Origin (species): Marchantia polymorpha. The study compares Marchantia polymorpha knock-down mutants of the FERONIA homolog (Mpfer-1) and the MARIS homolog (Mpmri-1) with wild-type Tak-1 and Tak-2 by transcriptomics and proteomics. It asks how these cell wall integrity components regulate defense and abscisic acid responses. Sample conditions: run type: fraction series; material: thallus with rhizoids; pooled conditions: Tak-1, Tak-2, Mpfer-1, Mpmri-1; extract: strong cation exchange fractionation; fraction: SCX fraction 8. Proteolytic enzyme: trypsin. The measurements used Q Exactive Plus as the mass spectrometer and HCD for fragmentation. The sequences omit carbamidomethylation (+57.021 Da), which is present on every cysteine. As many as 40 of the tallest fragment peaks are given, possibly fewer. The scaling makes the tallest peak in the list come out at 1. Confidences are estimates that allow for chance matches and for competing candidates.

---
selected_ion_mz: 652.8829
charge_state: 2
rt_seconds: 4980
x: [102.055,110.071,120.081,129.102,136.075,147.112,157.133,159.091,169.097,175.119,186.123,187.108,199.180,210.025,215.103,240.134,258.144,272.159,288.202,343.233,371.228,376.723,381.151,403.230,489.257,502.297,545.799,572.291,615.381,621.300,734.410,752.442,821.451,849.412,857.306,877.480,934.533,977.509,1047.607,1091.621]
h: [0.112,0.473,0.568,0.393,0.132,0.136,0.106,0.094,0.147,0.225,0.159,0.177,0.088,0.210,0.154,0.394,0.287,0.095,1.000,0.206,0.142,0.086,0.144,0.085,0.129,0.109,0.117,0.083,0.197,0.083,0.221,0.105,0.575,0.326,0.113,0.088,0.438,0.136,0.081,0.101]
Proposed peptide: VSAIISGGLFNVK, probability 99%
Calculated monoisotopic mass: 1303.7500 Da
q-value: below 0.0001
Source protein: Altered inheritance of mitochondria protein 24, mitochondrial (Mp_7g15440, A0AAF6BZW3)
Location: 203-215
Order taken from the database: V1-S2, G7-V12
What each peak is: 147.11 is y1 +K, 734.41 is y7, 821.45 is y8 +S, 934.53 is y9 +I, 187.11 is b2 +VS, 258.14 is b3 +A, 371.23 is b4 +I, 129.10 is y1-H2O, 169.10 is b2-H2O, 240.13 is b3-H2O, 343.23 is a4, 272.16 is int. SAI, 120.08 is imm F